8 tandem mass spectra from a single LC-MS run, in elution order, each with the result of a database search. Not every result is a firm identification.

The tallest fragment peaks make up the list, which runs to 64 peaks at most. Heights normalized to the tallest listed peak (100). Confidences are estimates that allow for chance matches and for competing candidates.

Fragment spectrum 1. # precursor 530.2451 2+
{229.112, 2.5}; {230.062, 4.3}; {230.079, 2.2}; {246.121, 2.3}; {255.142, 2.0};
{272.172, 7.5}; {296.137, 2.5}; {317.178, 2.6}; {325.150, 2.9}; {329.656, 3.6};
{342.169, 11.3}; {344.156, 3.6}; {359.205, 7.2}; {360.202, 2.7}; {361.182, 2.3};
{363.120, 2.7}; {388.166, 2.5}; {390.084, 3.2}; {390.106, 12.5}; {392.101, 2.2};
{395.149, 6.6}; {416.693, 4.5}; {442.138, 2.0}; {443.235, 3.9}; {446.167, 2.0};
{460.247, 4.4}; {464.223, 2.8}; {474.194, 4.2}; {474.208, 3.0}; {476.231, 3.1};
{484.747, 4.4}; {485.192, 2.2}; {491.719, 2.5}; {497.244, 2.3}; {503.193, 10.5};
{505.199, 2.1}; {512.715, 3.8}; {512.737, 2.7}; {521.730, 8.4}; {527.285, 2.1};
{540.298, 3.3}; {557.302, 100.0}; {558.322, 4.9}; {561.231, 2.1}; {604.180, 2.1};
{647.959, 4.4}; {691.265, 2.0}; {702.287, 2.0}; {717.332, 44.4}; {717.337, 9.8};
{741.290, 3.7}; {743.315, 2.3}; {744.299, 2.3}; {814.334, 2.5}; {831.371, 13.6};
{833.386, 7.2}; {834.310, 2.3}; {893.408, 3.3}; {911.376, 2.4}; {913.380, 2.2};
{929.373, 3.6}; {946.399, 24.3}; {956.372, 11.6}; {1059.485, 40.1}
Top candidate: no reliable match

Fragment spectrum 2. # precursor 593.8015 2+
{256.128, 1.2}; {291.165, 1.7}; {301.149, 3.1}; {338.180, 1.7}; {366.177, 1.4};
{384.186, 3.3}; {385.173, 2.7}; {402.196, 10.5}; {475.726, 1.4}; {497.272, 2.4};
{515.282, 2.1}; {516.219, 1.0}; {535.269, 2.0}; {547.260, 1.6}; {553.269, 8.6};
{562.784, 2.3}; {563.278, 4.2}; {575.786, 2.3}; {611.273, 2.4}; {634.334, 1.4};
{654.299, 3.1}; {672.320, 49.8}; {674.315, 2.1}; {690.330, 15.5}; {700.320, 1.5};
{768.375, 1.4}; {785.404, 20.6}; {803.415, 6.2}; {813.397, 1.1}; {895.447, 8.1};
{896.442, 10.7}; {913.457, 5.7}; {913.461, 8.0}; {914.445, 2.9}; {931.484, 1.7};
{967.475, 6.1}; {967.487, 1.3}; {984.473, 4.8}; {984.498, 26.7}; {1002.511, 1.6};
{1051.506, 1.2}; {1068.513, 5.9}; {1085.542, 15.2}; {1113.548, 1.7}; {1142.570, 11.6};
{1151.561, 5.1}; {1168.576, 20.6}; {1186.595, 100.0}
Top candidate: no peptide assigned

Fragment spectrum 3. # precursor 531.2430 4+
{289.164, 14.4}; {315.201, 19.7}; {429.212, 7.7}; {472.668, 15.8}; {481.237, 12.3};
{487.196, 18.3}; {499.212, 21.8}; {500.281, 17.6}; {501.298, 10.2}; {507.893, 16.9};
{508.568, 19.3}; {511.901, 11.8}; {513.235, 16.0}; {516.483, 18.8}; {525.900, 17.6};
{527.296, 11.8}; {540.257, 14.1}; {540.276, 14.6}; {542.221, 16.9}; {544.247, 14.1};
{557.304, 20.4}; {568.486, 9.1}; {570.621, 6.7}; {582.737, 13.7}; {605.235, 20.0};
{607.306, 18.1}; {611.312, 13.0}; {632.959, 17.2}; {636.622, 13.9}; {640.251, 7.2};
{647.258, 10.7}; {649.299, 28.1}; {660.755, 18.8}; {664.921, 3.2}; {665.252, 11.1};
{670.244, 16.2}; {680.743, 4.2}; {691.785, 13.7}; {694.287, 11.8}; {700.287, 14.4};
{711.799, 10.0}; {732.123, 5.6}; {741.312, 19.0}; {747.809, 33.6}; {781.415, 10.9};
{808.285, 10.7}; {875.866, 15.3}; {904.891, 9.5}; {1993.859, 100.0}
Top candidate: not identified

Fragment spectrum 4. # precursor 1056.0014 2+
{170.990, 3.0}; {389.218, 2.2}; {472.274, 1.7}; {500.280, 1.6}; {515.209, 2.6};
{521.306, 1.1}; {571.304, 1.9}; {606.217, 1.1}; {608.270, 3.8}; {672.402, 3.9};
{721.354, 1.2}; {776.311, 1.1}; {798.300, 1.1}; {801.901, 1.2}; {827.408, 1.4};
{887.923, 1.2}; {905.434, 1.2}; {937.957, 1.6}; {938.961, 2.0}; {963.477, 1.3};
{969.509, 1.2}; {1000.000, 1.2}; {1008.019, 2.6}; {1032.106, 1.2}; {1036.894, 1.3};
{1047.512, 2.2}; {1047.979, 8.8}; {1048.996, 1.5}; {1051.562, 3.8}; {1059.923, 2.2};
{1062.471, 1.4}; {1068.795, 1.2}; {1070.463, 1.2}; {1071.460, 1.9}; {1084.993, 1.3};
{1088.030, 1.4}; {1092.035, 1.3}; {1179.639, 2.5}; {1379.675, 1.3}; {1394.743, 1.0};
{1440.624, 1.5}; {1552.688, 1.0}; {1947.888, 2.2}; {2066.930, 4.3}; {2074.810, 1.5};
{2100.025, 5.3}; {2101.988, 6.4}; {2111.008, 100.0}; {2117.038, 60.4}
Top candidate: none found

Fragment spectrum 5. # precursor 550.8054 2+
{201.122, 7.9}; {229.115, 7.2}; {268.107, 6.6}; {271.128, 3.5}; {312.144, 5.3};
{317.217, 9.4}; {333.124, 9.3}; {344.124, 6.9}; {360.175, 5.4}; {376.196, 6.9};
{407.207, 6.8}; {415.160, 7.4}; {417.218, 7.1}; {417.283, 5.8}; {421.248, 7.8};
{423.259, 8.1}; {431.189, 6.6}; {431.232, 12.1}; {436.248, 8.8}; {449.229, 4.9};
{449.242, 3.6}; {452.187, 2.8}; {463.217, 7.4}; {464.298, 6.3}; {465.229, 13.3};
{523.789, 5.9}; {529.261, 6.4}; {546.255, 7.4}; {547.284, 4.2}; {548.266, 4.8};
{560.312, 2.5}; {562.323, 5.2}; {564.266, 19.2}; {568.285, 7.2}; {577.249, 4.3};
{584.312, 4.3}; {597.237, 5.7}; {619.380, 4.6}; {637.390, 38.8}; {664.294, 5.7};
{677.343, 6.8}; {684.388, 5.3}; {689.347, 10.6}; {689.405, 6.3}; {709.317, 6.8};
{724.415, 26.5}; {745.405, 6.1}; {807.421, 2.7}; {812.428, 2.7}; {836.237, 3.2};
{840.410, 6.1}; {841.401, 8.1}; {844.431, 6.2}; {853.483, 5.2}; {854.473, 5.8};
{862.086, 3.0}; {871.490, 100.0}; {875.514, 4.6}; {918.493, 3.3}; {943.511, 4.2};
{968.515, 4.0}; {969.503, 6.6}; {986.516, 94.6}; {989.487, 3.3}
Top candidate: unassigned
Part of the spectrum fits: LDFSTLYIK, charge 2, m/z 550.30; its peaks: y3 423.259, b4 463.217, b5 564.266, y5 637.390, b7 840.410, y7 871.490, y8 986.516

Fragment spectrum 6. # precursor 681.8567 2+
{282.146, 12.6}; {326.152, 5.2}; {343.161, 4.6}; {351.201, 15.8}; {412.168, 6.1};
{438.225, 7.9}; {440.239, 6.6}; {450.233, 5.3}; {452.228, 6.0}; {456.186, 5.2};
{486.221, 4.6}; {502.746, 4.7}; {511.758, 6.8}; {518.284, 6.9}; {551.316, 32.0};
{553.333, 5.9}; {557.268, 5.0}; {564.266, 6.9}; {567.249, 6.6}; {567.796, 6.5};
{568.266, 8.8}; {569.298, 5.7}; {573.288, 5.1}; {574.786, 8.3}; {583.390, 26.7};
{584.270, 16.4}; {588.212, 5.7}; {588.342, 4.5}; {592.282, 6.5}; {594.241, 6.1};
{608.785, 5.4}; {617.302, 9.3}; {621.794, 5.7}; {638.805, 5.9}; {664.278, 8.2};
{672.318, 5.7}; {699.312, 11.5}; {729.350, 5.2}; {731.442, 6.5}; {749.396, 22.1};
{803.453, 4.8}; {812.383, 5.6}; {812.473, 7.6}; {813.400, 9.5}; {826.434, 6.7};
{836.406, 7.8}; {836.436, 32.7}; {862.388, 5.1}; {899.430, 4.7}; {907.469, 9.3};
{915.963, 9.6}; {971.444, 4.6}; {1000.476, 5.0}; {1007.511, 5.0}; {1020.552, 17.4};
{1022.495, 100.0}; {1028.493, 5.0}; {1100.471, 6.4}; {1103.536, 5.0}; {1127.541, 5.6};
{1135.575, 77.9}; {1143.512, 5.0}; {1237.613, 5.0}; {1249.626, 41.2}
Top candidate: no confident match

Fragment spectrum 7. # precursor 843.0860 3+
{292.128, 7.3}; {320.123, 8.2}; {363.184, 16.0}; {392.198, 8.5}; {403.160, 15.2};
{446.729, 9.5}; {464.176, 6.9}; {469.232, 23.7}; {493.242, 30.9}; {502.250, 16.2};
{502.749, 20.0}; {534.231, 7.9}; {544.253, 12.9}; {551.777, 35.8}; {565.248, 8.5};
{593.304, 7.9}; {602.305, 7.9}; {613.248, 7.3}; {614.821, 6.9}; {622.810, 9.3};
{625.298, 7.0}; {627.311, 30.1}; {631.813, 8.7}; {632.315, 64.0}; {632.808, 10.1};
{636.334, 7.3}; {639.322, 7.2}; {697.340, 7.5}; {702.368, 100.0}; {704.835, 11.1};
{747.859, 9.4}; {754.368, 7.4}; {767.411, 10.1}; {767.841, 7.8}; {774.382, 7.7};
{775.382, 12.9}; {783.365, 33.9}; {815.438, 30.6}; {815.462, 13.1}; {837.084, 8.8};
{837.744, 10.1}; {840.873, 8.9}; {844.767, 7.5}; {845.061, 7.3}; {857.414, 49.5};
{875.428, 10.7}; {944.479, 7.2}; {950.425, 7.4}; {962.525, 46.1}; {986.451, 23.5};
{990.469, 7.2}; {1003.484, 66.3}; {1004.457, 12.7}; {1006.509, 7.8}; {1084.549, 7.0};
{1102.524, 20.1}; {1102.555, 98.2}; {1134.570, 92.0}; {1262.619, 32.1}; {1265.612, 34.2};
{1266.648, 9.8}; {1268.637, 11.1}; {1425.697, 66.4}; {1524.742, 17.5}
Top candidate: LPNGSGTFTQVYQNGFLPEIESK picked at isotope +1 [0.90]
Elemental formula: C114H172N28O37 | Bond coverage: 10 of 22
Peaks accounted for: {"702.368": "y6", "1102.555": "b11", "1003.484": "b10", "857.414": "b9-H2O", "962.525": "y8", "1265.612": "b12", "627.311": "b7", "469.232": "int(PEIE)", "986.451": "b10-NH3", "363.184": "y3", "815.462": "y7", "775.382": "b8 iso1", "875.428": "b9", "622.810": "y11-NH3²⁺", "837.084": "p-NH3³⁺", "774.382": "b8", "292.128": "int(YQ)", "1084.549": "b11-H2O"}

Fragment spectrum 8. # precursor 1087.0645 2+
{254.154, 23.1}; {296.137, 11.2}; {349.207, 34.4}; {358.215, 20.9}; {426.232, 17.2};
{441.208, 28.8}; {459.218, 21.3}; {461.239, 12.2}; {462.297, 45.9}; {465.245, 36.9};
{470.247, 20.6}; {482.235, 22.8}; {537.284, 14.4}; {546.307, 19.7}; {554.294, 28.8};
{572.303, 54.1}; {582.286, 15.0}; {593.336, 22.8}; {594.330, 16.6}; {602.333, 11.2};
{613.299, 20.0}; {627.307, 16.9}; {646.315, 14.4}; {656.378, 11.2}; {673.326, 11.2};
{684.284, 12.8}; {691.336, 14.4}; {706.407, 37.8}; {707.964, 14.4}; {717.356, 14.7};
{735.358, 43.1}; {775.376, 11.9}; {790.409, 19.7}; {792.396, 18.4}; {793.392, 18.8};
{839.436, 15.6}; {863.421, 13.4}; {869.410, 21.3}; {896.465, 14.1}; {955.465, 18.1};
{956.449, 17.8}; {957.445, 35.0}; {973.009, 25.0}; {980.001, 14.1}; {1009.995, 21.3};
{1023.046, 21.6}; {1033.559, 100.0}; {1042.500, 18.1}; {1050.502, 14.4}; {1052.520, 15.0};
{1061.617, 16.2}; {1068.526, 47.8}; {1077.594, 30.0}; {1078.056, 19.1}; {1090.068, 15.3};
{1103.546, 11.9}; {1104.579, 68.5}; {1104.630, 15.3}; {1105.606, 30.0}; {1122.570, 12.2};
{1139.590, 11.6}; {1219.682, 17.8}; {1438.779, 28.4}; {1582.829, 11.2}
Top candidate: unassigned

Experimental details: Organism(s): Flavobacterium johnsoniae. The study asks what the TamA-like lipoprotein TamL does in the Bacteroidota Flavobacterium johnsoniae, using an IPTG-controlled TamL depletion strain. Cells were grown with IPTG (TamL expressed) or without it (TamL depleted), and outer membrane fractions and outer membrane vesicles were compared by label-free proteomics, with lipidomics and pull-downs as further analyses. Recorded for this sample: medium: CYE medium. The enzyme used for digestion was trypsin. Run on timsTOF Pro.